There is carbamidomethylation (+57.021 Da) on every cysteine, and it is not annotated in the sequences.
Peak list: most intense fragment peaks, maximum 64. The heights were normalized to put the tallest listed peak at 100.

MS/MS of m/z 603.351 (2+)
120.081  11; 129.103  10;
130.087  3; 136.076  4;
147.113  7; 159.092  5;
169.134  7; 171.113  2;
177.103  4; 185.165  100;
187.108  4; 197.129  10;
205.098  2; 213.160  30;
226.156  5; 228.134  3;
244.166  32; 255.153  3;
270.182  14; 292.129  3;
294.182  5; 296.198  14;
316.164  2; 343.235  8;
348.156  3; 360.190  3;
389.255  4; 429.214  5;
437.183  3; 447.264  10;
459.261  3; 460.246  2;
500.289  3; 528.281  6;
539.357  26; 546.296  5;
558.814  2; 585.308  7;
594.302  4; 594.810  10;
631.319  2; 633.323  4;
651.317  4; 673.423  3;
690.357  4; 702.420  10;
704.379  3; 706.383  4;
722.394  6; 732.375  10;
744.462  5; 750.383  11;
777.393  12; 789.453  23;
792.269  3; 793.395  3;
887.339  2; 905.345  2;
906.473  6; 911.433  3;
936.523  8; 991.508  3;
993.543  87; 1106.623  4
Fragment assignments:
147.11  y1+ +K
244.17  y2+ +P
343.24  y3+ +V
539.36  y5+ +PV
702.42  y6+ +Y
789.45  y7+ +S
936.52  y8+ +F
993.54  y9+ +G
1106.62  y10+ +I
213.16  b2+ +VI
270.18  b3+ +G
129.10  y1-H2O+
130.09  y1-NH3+
226.16  y2-H2O+
460.25  y8-NH3++
185.17  a2+
169.13  int. PV-CO
171.11  int. IG
177.10  int. GF-CO
197.13  int. PV
205.10  int. GF
292.13  int. GFS
296.20  int. PVV
348.16  int. SYP
459.26  int. YPVV
120.08  Imm-F
136.08  Imm-Y
Sequence: VIGFSYPVVPK (confident, 99%)
Chemical formula: C60H92N12O14; Matched intensity: 72%; Organism: Homo sapiens

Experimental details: The sample was sourced from Homo sapiens. The method of fragmentation was HCD.